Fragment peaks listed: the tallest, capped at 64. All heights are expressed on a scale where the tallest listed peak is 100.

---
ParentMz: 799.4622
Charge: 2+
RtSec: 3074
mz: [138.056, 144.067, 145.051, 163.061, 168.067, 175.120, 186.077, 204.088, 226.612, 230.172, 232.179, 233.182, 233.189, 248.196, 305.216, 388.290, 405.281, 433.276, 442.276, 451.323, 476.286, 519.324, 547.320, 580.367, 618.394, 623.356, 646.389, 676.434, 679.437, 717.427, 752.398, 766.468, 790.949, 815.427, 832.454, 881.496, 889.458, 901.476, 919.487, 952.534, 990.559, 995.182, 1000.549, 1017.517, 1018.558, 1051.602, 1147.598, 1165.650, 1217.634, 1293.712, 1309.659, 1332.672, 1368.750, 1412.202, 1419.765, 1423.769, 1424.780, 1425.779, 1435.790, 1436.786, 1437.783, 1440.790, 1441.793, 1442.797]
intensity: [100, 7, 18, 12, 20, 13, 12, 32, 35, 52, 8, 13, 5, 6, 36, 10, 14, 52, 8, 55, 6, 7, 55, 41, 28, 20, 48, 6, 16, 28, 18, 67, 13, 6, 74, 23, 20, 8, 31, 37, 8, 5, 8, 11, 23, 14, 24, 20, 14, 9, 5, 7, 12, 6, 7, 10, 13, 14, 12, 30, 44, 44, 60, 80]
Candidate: [+304.2071]-QNVADSVEK[+304.2071], probability 99%
Molecular formula: C56[13C]14H118N14[15N]4O23; Share of listed intensity explained: 48%; Cleavages seen: 8 of 8; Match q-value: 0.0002; Protein match: Phosphatidylinositol 3,4,5-trisphosphate-dependent Rac exchanger 1 protein (Prex1, Q69ZK0); Residues: 76-84; Species: Mus musculus
Fragment ions:
intact tag: 305.216
a1: 405.281
b1: 433.276
y1: 451.323
a2: 519.324
b2: 547.320
y2: 580.367
a3: 618.394
b3: 646.389
y3: 679.437
b4: 717.427
y4: 766.468
precursor-NH3 2+: 790.949
b5-NH3: 815.427
b5: 832.454
y5: 881.496
b6-H2O: 901.476
b6: 919.487
y6: 952.534
a7: 990.559
b7-H2O: 1000.549
b7: 1018.558
y7: 1051.602
b8: 1147.598
y8: 1165.650

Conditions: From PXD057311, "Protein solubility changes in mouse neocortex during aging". The sample originates from Mus musculus. Recorded for this sample: run type: fraction series; material: neocortex; fraction: basic pH fraction 54. Protease used: trypsin. Fragmentation was carried out by HCD, with Orbitrap Exploris 480 as the instrument.